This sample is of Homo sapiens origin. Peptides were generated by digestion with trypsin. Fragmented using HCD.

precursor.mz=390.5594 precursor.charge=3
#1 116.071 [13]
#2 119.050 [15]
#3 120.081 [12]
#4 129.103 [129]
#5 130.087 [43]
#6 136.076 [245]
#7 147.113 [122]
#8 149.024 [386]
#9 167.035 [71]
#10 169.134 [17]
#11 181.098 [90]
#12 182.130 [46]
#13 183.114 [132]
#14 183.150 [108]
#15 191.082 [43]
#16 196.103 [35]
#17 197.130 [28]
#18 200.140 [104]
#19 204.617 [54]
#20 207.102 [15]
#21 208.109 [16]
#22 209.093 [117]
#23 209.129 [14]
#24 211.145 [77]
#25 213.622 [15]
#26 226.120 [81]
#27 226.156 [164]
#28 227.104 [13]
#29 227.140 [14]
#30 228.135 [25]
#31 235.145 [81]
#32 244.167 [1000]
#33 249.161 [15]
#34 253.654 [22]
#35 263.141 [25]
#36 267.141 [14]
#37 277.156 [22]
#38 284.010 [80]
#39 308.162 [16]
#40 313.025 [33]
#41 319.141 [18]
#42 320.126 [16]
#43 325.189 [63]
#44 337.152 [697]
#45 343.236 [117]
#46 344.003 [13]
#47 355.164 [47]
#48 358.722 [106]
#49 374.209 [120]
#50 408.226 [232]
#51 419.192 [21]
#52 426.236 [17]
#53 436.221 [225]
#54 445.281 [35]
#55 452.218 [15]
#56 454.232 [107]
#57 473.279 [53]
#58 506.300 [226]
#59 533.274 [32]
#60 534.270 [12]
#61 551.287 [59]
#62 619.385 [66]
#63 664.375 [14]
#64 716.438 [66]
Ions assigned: 147.113: y1 +K | 244.167: y2 +P | 343.236: y3 +V | 506.300: y4 +Y | 253.654: y4 2+ | 619.385: y5 +L | 716.438: y6 +P | 358.722: y6 2+ | 227.104: b2 +EP | 355.164: b3 +Q | 454.232: b4 +V | 551.287: b5 +P | 664.375: b6 +L | 129.103: y1-H2O | 130.087: y1-NH3 | 226.156: y2-H2O | 227.140: y2-NH3 | 209.093: b2-H2O | 337.152: b3-H2O | 436.221: b4-H2O | 533.274: b5-H2O | 426.236: a4 | 169.134: internal VP-CO | 183.150: internal PL-CO | 197.130: internal VP | 200.140: internal QV-CO | 211.145: internal PL | 226.120: internal PQ | 228.135: internal QV | 235.145: internal YV-CO | 249.161: internal LY-CO | 263.141: internal YV | 277.156: internal LY | 325.189: internal PQV | 374.209: internal PLY | 473.279: internal VPLY | 136.076: Imm-Y
Sequences that fit:
1) EPQVPLYVPK (prob. 99%)
Precursor mass error: +6.1 ppm | Matched intensity: 75% | From protein: Epidermal growth factor receptor kinase substrate 8-like protein 2 (EPS8L2, Q9H6S3) | Residues: 409-418 | Species: Homo sapiens